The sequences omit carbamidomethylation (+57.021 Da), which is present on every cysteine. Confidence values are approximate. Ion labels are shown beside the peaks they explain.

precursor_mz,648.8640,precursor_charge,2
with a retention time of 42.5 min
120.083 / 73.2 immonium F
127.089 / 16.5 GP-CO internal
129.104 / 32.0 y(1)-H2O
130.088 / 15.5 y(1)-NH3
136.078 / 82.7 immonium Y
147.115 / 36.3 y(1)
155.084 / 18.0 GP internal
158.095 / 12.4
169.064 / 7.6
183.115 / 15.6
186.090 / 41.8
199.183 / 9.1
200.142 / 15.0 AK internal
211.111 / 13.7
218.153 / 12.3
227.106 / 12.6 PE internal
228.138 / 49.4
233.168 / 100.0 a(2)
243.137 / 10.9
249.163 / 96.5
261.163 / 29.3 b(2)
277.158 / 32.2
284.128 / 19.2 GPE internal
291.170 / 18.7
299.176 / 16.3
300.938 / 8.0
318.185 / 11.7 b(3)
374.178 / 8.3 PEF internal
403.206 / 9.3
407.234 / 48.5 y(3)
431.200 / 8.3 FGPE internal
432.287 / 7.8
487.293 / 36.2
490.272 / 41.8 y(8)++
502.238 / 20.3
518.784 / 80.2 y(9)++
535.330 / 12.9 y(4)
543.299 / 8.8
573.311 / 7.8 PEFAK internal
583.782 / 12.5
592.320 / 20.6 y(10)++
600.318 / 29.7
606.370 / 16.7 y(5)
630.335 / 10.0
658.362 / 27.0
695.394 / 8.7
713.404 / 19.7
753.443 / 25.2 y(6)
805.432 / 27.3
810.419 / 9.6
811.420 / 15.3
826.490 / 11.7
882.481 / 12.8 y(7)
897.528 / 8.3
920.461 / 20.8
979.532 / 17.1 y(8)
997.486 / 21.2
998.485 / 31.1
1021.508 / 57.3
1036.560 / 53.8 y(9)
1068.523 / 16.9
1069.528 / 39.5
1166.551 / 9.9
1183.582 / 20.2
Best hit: LFGPEFAKPYK 99%
PTMs: none; Mass error: +17.0 ppm; Intensity explained: 50%; Protein match: Histidine--tRNA ligase (hisS, A0AAW8RCM8); Precursor neutral mass: 1295.713 Da; Residues the ladder does not order: P9-Y10

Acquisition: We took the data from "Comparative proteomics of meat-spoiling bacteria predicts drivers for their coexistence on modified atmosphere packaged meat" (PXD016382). Five meat-spoiling bacteria (Brochothrix thermosphacta and four lactic acid bacteria of the genera Carnobacterium and Leuconostoc) were grown in a meat simulation medium under constant aeration with air, 100% N2, 30% CO2/70% O2 or 30% CO2/70% N2. The study asks how oxygen and carbon dioxide reshape each species' proteome, using label-free quantitative proteomics of exponential-phase cells from triplicate cultures. The sample: material: bacterial cells; medium: meat simulation medium; time: exponential growth phase. The protease used was trypsin. Instrument and fragmentation method: Q Exactive HF-X, HCD.